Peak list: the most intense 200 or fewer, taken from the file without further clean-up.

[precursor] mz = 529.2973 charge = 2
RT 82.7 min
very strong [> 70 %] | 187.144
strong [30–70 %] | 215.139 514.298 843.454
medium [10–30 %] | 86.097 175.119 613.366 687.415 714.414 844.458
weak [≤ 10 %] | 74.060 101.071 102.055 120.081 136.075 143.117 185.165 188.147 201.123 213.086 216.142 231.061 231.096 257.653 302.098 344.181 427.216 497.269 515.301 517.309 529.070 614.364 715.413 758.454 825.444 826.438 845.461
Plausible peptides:
  TLETVPLER (prob. 0.99)
Mods: none
Elemental formula: C46H80N12O16
Theoretical neutral mass: 1056.5815 Da
Precursor mass error: -1.4 ppm
Backbone bonds with an ion: 5 of 8
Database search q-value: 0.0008
Protein: Heterogeneous nuclear ribonucleoproteins A2/B1 (HNRNPA2B1, P22626)
Position in protein: 4-12
Species: Homo sapiens
Observed mass: 1056.580 Da
Peak labels:
175.119,y_1
514.298,y_4
257.653,y_4++
613.366,y_5
714.414,y_6
843.454,y_7
215.139,b_2
344.181,b_3
497.269,y_4-NH3
825.444,y_7-H2O
427.216,b_4-H2O
74.060,a_1
187.144,a_2
201.123,internal-TV
213.086,internal-ET-H2O
231.096,internal-ET
86.097,imm. L/I
102.055,imm. E
188.147,a_2 iso1
216.142,b_2 iso1
515.301,y_4 iso1
614.364,y_5 iso1
715.413,y_6 iso1
844.458,y_7 iso1
845.461,y_7 iso2

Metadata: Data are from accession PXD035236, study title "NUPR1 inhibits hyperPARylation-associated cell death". The specimen is from Homo sapiens. Recorded for this sample: strain: MiaPaCa-2; material: cell lysate immunoprecipitate; treatment: control (complete DMEM); time: 24 h; extract: anti-Flag immunoprecipitation. The protease here was trypsin. Spectra were acquired by HCD fragmentation; the instrument was Q Exactive Plus.